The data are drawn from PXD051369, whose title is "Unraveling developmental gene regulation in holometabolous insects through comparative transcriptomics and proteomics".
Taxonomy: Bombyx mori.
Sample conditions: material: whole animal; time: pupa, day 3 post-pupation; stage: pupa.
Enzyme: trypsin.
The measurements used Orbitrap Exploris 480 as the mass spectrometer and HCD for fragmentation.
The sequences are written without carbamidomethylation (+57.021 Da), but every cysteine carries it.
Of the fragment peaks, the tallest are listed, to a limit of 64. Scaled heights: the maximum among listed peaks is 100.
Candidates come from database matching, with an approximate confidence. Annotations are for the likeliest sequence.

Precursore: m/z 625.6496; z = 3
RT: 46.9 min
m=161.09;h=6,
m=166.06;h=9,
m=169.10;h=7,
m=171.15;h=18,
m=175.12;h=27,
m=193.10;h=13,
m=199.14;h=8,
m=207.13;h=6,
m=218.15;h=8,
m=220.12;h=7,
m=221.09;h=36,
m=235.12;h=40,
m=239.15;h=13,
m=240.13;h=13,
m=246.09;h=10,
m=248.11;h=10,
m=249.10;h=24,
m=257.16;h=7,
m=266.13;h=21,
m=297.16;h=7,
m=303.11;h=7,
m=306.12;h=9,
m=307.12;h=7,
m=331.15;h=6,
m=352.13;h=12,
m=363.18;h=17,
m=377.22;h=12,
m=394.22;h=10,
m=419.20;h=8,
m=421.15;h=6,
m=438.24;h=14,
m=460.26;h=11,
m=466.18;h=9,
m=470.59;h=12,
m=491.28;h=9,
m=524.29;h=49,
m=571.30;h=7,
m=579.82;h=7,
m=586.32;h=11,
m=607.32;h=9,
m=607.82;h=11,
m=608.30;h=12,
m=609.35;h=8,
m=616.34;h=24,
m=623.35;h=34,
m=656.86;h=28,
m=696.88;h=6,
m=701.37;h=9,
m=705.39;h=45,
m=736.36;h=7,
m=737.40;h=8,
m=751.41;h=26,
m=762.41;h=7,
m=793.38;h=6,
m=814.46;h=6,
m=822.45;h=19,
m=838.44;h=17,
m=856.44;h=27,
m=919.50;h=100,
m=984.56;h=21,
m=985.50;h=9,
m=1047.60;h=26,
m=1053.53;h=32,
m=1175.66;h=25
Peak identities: y1 at 175.12, y3 at 377.22, y4 at 524.29, y5 at 623.35, y6 at 751.41, y7 at 822.45, y8 at 919.50, y8^2+ at 460.26, y9 at 1047.60, y10 at 1175.66, y11^2+ at 656.86, y12^2+ at 705.39, y13^2+ at 762.41, y15^2+ at 856.44, y15^3+ at 571.30, b2 at 221.09, b3 at 352.13, b4 at 466.18, y10-NH3^2+ at 579.82, y12-NH3^2+ at 696.88, a2 at 193.10, int. PA at 169.10, int. PH-CO at 207.13, int. PH at 235.12, int. MN at 246.09, int. QK at 257.16, int. HQ at 266.13, int. PAQ at 297.16, int. GMN at 303.11, int. PHQ at 363.18, int. HQK at 394.22
Candidates:
1. YGMNPHQKPAQVFTTR: 0.99
Mods: none
Formula: C83H127N25O23S
Precursor mass error: +0.7 ppm
Backbone bonds with an ion: 14 of 15
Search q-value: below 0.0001
From protein: Bifunctional purine biosynthesis protein ATIC (A0A8R2HNV9)
Protein's organism: Bombyx mori
Order not fixed by the main ion series: none